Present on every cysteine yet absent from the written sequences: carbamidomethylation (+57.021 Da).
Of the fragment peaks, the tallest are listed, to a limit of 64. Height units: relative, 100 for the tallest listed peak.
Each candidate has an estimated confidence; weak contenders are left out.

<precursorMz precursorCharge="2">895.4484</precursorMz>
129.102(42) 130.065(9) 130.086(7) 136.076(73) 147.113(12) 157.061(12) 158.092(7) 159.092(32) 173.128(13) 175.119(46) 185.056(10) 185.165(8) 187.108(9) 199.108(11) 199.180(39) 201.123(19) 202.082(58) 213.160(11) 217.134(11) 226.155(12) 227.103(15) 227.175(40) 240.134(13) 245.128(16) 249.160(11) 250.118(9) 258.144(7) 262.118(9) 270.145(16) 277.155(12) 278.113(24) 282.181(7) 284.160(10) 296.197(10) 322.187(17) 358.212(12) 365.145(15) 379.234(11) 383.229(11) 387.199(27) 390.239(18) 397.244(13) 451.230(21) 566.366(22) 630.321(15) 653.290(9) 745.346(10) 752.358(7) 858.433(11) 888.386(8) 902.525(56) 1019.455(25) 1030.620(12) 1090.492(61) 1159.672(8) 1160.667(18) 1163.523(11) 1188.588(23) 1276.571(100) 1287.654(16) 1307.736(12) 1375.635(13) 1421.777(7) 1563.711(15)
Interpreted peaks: y1-NH3 (158.092) | immonium W (159.092) | y1 (175.119) | a2 (199.180) | b2 (227.175) | b3-H2O (296.197) | y2 (322.187) | b4-H2O (397.244) | y3 (451.230) | y5 (653.290) | y6 (752.358) | y7-NH3 (888.386) | y8 (1019.455) | y9 (1090.492) | y10 (1276.571) | y11 (1375.635) | y13 (1563.711)
What it could be:
- ILSTVWANH(+15.99)VSDEFR (0.75)
- another sequence or form (0.25)
Precursor neutral mass: 1788.882 Da

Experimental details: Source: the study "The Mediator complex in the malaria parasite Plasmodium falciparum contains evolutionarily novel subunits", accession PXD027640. The sample analysed here came from Plasmodium falciparum 3D7. Experimental condition: strain: 3D7; genotype: PfMed31 HA-tagged; treatment: bait: PfMed31-HA. enzyme=trypsin. Spectrometer: Q Exactive.